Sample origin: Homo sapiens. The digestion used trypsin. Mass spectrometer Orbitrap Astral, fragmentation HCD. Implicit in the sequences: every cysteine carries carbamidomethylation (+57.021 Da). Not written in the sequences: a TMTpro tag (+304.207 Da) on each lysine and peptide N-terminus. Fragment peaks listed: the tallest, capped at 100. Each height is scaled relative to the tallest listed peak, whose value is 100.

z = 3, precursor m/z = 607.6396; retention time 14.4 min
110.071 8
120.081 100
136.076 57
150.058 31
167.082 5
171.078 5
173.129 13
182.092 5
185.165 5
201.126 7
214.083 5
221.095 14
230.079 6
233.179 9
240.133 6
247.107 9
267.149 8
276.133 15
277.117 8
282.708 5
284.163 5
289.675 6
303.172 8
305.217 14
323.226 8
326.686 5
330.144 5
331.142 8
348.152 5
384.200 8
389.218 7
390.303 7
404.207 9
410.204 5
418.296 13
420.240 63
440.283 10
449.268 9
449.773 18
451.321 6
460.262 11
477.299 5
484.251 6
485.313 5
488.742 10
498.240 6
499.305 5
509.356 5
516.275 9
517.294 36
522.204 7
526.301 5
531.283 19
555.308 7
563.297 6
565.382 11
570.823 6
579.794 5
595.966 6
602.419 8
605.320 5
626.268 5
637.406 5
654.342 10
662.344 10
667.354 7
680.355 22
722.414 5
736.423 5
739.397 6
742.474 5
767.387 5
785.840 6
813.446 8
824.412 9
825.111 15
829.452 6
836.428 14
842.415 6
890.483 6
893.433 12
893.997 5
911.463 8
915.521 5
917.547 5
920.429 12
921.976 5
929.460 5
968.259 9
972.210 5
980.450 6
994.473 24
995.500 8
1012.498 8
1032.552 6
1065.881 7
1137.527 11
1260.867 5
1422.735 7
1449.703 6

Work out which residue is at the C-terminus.
That is methionine (M).

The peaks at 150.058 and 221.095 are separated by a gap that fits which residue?
The interval measures 71.037 and matches alanine (A), residue mass 71.037.

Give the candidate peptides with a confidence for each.
DPYSGSTISLFQAM [secure, 99%]

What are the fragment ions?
[(120.08, "immonium F"), (136.08, "immonium Y"), (150.06, "y1"), (221.10, "y2"), (330.14, "internal PYS-H2O"), (331.14, "y3-H2O"), (348.15, "internal PYS"), (389.22, "internal LFQ"), (420.24, "b1"), (517.29, "b2"), (662.34, "b3-H2O"), (680.36, "b3"), (739.40, "a4"), (767.39, "b4"), (824.41, "b5"), (893.43, "b6-H2O"), (994.47, "b7-H2O"), (1012.50, "b7")]

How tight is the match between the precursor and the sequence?
The expected m/z is 607.6402, making the error -0.9 ppm.

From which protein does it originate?
Plectin (PLEC, Q15149), residues 3575 to 3588.